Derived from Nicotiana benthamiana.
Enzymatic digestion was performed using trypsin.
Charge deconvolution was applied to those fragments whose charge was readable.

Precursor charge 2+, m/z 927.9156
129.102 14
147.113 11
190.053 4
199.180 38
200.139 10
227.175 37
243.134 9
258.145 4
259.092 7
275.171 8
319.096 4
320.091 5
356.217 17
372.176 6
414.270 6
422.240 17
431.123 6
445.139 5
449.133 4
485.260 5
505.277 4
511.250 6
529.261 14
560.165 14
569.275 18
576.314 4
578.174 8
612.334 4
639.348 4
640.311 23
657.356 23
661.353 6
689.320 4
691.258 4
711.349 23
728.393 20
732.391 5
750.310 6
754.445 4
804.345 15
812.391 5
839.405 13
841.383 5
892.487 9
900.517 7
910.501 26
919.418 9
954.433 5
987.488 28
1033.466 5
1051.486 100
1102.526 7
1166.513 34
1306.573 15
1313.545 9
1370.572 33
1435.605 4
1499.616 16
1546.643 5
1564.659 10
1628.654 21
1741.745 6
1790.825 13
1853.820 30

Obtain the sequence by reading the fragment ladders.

Precursor m/z 927.9156, charge 2+, neutral mass 1853.817 Da.

y series, reading in from the C-terminus, initial value water plus a proton (19.018):
y1 147.113: +128.095 = K
y2 275.171: +128.058 = Q
y3 422.240: +147.069 = F
y4 569.275: +147.035 = M(+15.99)
y5 640.311: +71.036 = A
y6 711.349: +71.038 = A
y7 839.405: +128.056 = Q
y8 954.433: +115.028 = D
y9 1051.486: +97.053 = P
y10 1166.513: +115.027 = D
y11 1313.545: +147.032 = M(+15.99)
y12 1370.572: +57.027 = G
y13 1499.616: +129.044 = E
y14 1628.654: +129.038 = E
y15 1741.745: +113.091 = L/I
Remainder from the last y ion to MH+: 113.08 = L/I

b fragments, read from the N-terminus, starting with one proton (1.007):
b2 227.175: +226.168 = possibly L/I + L/I
b3 356.217: +129.042 = E
b4 485.260: +129.043 = E
b6 689.320: +204.060 = perhaps G + M(+15.99) (order unknown)
b7 804.345: +115.025 = D

The matched peptide reads ILEEGM[Oxidation]DPDQAAM[Oxidation]FQK and has a calculated mass of 1853.818 Da. The ladders do not distinguish L from I.

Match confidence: confident, 99%
Ions assigned: 147.113 y1, 275.171 y2, 422.240 y3, 569.275 y4, 640.311 y5, 711.349 y6, 839.405 y7, 954.433 y8, 1051.486 y9, 1166.513 y10, 1313.545 y11, 1370.572 y12, 1499.616 y13, 750.310 y13²⁺, 1628.654 y14, 1741.745 y15, 227.175 b2, 356.217 b3, 485.260 b4, 689.320 b6, 804.345 b7, 129.102 y1-H2O, 258.145 y2-NH3, 505.277 y4-CH4SO, 576.314 y5-CH4SO, 987.488 y9-CH4SO, 1033.466 y9-H2O, 1306.573 y12-CH4SO, 1435.605 y13-CH4SO, 1564.659 y14-CH4SO, 199.180 a2, 243.134 int LE, 259.092 int EE, 320.091 int GM[Oxidation]D, 372.176 int LEE, 449.133 int EGM[Oxidation]D